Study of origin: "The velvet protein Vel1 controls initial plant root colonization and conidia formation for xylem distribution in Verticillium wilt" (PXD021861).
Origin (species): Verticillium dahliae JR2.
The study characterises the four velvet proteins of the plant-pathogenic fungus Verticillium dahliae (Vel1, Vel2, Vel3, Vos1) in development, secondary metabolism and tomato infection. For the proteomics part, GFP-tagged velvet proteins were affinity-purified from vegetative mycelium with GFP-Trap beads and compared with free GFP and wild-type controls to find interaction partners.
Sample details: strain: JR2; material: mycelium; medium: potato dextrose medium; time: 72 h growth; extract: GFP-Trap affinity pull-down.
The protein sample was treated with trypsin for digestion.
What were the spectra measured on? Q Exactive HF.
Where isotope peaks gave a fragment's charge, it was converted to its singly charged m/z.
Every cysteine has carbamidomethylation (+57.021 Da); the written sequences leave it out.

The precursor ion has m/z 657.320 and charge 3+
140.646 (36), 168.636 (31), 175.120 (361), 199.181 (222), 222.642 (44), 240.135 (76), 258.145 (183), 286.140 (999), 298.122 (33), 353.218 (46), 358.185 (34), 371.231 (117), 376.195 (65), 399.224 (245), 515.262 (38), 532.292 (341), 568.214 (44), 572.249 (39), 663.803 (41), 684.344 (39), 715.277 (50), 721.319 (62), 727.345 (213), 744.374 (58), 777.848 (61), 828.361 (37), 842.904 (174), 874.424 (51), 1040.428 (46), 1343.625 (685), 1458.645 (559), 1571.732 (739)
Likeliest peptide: GDIIIDGGNSHFPDSNRR
Confidence in the match: fairly high
Mods: none
Chemical formula: C82H128N28O29
Monoisotopic mass: 1968.9402 Da
Share of listed intensity explained: 87%
Precursor neutral mass: 1968.938 Da
Residues the ladder does not order: G1-I3, G8-F12, P13-D14, S15-R17
Fragment ions: {"b3": 286.140, "y14": 1571.732, "y12": 1343.625, "y13": 1458.645, "y1": 175.120, "y4": 532.292, "b4": 399.224, "y6-NH3": 727.345, "a3": 258.145, "y15++": 842.904, "a4": 371.231, "y13-NH3++": 721.319, "y14-NH3++": 777.848, "y6": 744.374, "y7-NH3": 874.424, "y12-NH3++": 663.803, "b7": 684.344, "y4-NH3": 515.262, "internal SNR": 358.185}